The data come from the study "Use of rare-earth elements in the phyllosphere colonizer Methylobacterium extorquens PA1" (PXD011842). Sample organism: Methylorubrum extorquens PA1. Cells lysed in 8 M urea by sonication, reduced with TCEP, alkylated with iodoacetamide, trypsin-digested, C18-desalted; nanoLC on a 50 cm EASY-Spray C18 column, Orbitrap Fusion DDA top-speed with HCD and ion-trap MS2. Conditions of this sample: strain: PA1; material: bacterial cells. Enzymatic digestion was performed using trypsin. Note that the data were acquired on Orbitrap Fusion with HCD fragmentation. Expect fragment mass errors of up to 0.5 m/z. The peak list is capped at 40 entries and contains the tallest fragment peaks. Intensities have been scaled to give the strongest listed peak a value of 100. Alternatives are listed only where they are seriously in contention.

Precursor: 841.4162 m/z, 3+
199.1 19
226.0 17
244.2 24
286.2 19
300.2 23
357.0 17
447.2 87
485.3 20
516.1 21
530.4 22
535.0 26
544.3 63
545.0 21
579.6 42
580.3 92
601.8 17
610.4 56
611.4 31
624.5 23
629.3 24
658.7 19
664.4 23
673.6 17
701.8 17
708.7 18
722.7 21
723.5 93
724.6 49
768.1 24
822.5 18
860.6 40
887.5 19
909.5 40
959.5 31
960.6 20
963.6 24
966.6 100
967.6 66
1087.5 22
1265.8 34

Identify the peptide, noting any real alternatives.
{"AC[+57.0215]ERDDLVQAVGEIGSVIYGQSR": "99%"}

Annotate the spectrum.
447.2: y4; 610.4: y5; 723.5: y6; 822.5: y7; 909.5: y8; 966.6: y9; 1265.8: y12; 860.6: b7; 959.5: b8; 1087.5: b9; 544.3: b9++; 629.3: b11++; 722.7: b13++; 244.2: y2-H2O; 624.5: y12-H2O++; 724.6: y6 M+1; 960.6: b8 M+1; 967.6: y9 M+1

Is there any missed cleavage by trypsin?
It contains 1, located after R4.